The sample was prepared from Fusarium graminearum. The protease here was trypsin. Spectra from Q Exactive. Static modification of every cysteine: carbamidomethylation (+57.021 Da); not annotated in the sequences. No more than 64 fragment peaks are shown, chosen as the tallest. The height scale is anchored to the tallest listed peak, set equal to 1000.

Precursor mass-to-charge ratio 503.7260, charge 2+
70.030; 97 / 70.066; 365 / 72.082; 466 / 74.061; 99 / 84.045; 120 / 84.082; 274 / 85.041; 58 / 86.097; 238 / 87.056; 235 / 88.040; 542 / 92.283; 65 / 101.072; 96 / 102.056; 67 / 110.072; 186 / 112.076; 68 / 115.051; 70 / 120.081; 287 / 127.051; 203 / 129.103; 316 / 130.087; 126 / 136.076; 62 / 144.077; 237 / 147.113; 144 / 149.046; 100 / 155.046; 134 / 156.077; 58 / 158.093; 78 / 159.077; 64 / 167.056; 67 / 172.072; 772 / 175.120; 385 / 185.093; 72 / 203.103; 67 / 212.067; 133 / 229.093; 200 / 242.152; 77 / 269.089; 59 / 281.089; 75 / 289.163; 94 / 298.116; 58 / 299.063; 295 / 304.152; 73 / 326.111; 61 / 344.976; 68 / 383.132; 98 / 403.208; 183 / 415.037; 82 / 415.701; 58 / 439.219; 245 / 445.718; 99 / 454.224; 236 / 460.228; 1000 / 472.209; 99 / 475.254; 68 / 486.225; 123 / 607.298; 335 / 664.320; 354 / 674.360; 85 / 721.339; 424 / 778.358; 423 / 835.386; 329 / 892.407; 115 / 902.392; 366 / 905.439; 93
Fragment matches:
y1	175.12
y2	289.16
y4	403.21
y5	460.23
y6	607.30
y6++	304.15
y7	664.32
y8	721.34
y9	778.36
y10	835.39
y11	892.41
b2	172.07
b3	229.09
y1-NH3	158.09
b2-NH3	155.05
b3-NH3	212.07
b4-NH3	269.09
b5-NH3	326.11
b6-NH3	383.13
a1	87.06
a2	144.08
internal GG	115.05
Imm-F	120.08
Match: NGGGGGFGGGNR
Confidence in the match: 0.99
Molecular formula: C39H59N17O15; Calculated monoisotopic mass: 1005.4377 Da; Precursor mass error: -0.2 ppm; Cleavages seen: 10 of 11; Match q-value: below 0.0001; Protein: ATP-dependent RNA helicase (FUG_LOCUS89374, A0A4E9DTW5); Residues: 958-969; Species: Gibberella zeae; Precursor neutral mass: 1005.437 Da; Order not shown by the fragments: none